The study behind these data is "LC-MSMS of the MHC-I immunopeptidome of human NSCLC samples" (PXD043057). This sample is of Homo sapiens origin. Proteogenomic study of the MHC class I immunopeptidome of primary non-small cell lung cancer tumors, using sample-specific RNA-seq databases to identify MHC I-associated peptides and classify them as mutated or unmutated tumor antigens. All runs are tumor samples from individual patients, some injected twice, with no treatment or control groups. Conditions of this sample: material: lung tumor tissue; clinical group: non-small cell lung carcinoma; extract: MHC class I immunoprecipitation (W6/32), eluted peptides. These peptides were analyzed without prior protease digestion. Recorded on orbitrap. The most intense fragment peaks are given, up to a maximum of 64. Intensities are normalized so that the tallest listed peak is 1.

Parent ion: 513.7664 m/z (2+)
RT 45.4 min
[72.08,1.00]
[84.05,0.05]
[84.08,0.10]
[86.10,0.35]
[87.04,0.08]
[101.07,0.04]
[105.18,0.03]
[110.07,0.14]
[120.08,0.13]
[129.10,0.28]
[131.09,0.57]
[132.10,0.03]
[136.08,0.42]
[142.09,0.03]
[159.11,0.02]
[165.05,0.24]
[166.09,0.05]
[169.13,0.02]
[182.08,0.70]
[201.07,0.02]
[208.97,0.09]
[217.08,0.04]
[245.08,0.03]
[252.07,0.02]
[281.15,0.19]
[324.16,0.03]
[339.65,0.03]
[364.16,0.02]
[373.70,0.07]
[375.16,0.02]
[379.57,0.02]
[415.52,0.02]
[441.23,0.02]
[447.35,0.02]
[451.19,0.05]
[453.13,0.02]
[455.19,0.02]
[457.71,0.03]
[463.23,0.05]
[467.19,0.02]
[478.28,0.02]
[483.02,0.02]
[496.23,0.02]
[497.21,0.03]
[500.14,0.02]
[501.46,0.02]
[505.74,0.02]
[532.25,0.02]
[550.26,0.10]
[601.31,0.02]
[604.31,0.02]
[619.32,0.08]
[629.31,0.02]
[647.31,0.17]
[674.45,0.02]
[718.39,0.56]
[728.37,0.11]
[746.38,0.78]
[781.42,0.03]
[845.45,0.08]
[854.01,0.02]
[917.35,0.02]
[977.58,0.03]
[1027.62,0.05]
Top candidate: VPEHSPVVY
Probability: 99%
Mods: none | Explained intensity: 63% | Bond coverage: 5 of 8 | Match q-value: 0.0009 | Source protein: Eukaryotic translation initiation factor 4 gamma 3 (EIF4G3, O43432) | Protein positions: 188-196 | Precursor neutral mass: 1025.518 Da | Order not shown by the fragments: V1-H4
Fragment annotation:
m/z 72.08: V immonium
m/z 84.05: E-H2O immonium
m/z 110.07: H immonium
m/z 136.08: Y immonium
m/z 169.13: a(2)
m/z 182.08: y(1)
m/z 281.15: y(2)
m/z 324.16: b(6)^2
m/z 364.16: int PEH
m/z 373.70: b(7)^2
m/z 451.19: int PEHS
m/z 463.23: b(4)
m/z 532.25: b(5)-H2O
m/z 550.26: b(5)
m/z 619.32: a(6)
m/z 629.31: b(6)-H2O
m/z 647.31: b(6)
m/z 718.39: a(7)
m/z 728.37: b(7)-H2O
m/z 746.38: b(7)
m/z 845.45: b(8)